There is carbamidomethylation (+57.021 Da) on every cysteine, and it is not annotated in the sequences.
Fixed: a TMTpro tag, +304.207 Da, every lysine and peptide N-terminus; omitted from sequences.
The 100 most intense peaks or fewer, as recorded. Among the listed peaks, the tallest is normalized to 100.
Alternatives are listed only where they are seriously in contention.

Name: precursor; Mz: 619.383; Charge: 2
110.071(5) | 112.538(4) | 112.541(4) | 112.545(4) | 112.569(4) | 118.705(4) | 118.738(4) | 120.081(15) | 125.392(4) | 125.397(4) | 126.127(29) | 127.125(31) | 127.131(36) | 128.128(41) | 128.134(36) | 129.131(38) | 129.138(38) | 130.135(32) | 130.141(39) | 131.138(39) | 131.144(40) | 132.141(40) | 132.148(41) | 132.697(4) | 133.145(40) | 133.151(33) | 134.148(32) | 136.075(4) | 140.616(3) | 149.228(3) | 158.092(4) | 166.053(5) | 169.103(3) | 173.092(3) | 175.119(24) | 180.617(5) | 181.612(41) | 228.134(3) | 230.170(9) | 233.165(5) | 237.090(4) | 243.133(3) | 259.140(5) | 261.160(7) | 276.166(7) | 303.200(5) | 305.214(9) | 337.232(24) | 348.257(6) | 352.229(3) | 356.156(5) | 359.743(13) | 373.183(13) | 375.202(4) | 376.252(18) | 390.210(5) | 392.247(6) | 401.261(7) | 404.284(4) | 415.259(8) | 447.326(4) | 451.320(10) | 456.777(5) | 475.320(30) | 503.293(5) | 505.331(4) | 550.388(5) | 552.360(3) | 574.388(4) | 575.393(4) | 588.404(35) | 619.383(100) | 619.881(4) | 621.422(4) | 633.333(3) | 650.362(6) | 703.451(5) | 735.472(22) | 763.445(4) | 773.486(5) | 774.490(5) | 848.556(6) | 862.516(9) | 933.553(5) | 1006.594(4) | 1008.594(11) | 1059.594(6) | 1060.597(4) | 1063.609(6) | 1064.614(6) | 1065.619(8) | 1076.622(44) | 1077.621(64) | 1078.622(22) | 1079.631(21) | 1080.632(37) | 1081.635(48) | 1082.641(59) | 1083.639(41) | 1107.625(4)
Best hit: AVIFINTR
Chance of being right: 50%
Other contenders: AVIFLNTR (50%)
Observed mass: 1236.751 Da
Peak labels, assuming the first:
mz,ion
120.081,imm(F)
126.127,reporter
127.125,reporter
127.131,reporter
128.128,reporter
128.134,reporter
129.131,reporter
129.138,reporter
130.135,reporter
130.141,reporter
131.138,reporter
131.144,reporter
132.141,reporter
132.148,reporter
133.145,reporter
133.151,reporter
134.148,reporter
158.092,y(1)-NH3
175.119,y(1)
259.140,y(2)-NH3
276.166,y(2)
305.214,intact tag
348.257,a(1)
373.183,y(3)-NH3
375.202,int FIN
376.252,b(1)
390.210,y(3)
447.326,a(2)
475.320,b(2)
503.293,y(4)
588.404,b(3)
619.383,precursor²⁺
619.881,precursor²⁺ 13C
633.333,y(5)-NH3
650.362,y(5)
735.472,b(4)
763.445,y(6)
848.556,b(5)
862.516,y(7)

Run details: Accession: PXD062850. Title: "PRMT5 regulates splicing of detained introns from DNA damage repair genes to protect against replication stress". Source species: Homo sapiens. Experimental condition: material: Merkel cell carcinoma cells. Peptides were produced with trypsin as the protease. The measurements used Orbitrap Eclipse as the mass spectrometer and HCD for fragmentation.